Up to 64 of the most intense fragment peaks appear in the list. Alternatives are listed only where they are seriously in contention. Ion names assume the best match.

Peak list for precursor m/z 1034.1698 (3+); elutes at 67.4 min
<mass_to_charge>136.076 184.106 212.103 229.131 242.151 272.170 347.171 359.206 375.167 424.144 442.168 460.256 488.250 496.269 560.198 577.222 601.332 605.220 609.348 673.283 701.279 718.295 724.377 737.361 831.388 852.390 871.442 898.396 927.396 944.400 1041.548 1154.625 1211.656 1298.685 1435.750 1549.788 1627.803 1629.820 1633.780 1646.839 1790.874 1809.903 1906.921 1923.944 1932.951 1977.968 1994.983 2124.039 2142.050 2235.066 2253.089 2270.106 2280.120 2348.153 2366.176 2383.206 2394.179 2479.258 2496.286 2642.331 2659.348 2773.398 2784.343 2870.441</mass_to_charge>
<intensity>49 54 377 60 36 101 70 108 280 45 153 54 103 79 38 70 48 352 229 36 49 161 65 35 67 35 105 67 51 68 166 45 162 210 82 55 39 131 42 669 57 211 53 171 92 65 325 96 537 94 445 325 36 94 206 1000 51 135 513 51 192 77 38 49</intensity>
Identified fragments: y2 = 272.170, y3 = 359.206, y4 = 496.269, y5 = 609.348, y6 = 724.377, y7 = 871.442, y9 = 1041.548, y10 = 1154.625, y11 = 1211.656, y12 = 1298.685, y13 = 1435.750, y14 = 1549.788, y15 = 1646.839, y16 = 1809.903, y17 = 1923.944, y18 = 1994.983, y19 = 2142.050, y20 = 2270.106, y21 = 2383.206, y22 = 2496.286, y23 = 2659.348, y24 = 2773.398, y25 = 2870.441, b5 = 605.220, b6 = 718.295, b7 = 831.388, y15-NH3 = 1629.820, y17-NH3 = 1906.921, y18-NH3 = 1977.968, y19-H2O = 2124.039, y20-NH3 = 2253.089, y21-NH3 = 2366.176, y22-NH3 = 2479.258, y23-NH3 = 2642.331, b4-H2O = 424.144, b6-NH3 = 701.279, a5 = 577.222, internal-PN = 212.103, internal-LQ = 242.151, internal-QFA = 347.171, internal-PNY = 375.167, internal-LQFA = 460.256, internal-PNYI = 488.250, internal-PNYIL = 601.332, imm Y = 136.076
Sequences that fit: {"DDPNYILQFANYPNHSGLGLFDIHSPR": "99%"}
Elemental formula: C141H202N38O42
Calculated monoisotopic mass: 3099.4839 Da
Precursor mass error: +1.2 ppm
Bonds covered: 23 of 26

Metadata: Protease: trypsin.